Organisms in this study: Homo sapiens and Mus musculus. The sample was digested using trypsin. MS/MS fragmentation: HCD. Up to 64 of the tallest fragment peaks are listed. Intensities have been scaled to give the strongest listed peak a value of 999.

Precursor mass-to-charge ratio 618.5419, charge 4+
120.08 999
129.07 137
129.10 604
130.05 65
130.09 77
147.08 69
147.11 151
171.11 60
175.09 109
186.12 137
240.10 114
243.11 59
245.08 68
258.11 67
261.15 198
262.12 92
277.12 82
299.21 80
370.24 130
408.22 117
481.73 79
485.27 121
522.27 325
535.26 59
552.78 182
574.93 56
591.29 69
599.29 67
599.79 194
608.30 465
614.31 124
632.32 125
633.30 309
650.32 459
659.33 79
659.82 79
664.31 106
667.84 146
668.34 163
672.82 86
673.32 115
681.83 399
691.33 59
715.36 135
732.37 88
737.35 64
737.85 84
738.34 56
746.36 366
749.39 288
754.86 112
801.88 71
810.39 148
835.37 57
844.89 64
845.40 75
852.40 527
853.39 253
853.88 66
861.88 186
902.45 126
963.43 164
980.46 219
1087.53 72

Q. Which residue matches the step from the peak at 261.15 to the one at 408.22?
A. Taking the difference yields 147.07, in agreement with phenylalanine (F), residue mass 147.07.

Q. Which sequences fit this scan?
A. LGKADETKDEQFEQCVQNFNK [99%]

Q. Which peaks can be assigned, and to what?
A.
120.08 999 immonium F
129.07 137 ?
129.10 604 y1-H2O
130.05 65 ?
130.09 77 y1-NH3
147.08 69 ?
147.11 151 y1
171.11 60 b2
175.09 109 ?
186.12 137 int GK
240.10 114 int EQ-H2O
243.11 59 int QN
245.08 68 int DE
258.11 67 int EQ
261.15 198 y2
262.12 92 int NF
277.12 82 int FE
299.21 80 b3
370.24 130 b4
408.22 117 y3
481.73 79 ?
485.27 121 b5
522.27 325 y4
535.26 59 b10-H2O^2
552.78 182 ?
574.93 56 b15^3
591.29 69 ?
599.29 67 b11-H2O^2
599.79 194 b11-NH3^2
608.30 465 b11^2
614.31 124 b6
632.32 125 ?
633.30 309 y5-NH3
650.32 459 y5
659.33 79 ?
659.82 79 ?
664.31 106 ?
667.84 146 ?
668.34 163 ?
672.82 86 b12-H2O^2
673.32 115 b12-NH3^2
681.83 399 b12^2
691.33 59 ?
715.36 135 b7
732.37 88 y6-NH3
737.35 64 ?
737.85 84 ?
738.34 56 ?
746.36 366 b13^2
749.39 288 y6
754.86 112 ?
801.88 71 ?
810.39 148 ?
835.37 57 y7-NH3
844.89 64 ?
845.40 75 ?
852.40 527 y7
853.39 253 ?
853.88 66 ?
861.88 186 b15^2
902.45 126 ?
963.43 164 y8-NH3
980.46 219 y8
1087.53 72 b10

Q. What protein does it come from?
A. Myc box-dependent-interacting protein 1 (BIN1, O00499, Homo sapiens), residues 33 to 53 (other genes whose proteins hold it: 1).